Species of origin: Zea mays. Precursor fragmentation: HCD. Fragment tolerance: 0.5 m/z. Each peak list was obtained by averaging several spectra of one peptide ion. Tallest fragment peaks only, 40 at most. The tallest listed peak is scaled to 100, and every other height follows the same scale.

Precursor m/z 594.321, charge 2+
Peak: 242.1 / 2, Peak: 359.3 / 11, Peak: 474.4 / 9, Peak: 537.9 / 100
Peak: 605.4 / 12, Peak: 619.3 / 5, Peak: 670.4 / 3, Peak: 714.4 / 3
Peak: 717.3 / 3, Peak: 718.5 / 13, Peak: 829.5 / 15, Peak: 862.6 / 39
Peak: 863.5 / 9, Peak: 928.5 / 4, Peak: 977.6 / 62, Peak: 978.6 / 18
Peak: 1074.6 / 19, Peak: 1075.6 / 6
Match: LPDGSLMDIVK
Match confidence: 99%
Molecular formula: C52H90N12O17S
Theoretical neutral mass: 1186.6268 Da
Bonds covered: 7 of 10
Order not fixed by the main ion series: G4-S5, I9-K11
Explained peaks: {"537.9": "y10²⁺", "977.6": "y9", "862.6": "y8", "1074.6": "y10", "978.6": "y9 isotope", "829.5": "b8", "718.5": "y6", "605.4": "y5", "359.3": "y3", "863.5": "y8 isotope", "474.4": "y4", "1075.6": "y10 isotope", "714.4": "b7"}